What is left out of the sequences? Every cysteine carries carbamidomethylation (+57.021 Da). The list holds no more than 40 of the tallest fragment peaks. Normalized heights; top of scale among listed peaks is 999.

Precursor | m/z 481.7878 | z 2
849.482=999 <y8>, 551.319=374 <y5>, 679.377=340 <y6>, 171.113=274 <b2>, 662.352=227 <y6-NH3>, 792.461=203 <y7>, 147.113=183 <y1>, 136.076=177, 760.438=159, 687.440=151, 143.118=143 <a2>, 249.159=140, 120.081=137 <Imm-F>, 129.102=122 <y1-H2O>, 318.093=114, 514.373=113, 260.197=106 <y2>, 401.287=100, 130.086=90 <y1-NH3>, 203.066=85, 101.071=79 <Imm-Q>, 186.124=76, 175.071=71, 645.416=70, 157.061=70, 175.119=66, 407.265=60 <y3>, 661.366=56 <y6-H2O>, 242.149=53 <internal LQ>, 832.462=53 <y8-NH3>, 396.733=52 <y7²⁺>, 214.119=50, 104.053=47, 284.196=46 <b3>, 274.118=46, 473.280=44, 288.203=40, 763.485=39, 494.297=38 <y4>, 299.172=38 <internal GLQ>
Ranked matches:
  IGLQGSFLK: firm, 99%
PTMs: none; Molecular formula: C45H75N11O12; Calculated mass: 961.5597 Da; Precursor error: +1.4 ppm; Matched intensity: 69%; Backbone bonds with an ion: 8 of 8; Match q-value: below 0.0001; Source protein: Acetate kinase (ackA, A0A4Q5H830); Residues: 34-42; Taxon: Bacteroides intestinalis; Residues whose order the peaks leave open: none
Likely co-fragmented peptide: SDDMLIIR, charge 2, m/z 481.75; its peaks: 175.119 = y1, 203.066 = b2, 288.203 = y2, 318.093 = b3, 401.287 = y3, 514.373 = y4, 645.416 = y5, 760.438 = y6

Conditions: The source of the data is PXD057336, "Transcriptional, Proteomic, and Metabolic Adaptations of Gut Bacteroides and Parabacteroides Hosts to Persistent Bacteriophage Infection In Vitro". The peptides result from digestion with trypsin. Fragmentation by HCD; spectra measured on Orbitrap Exploris 480.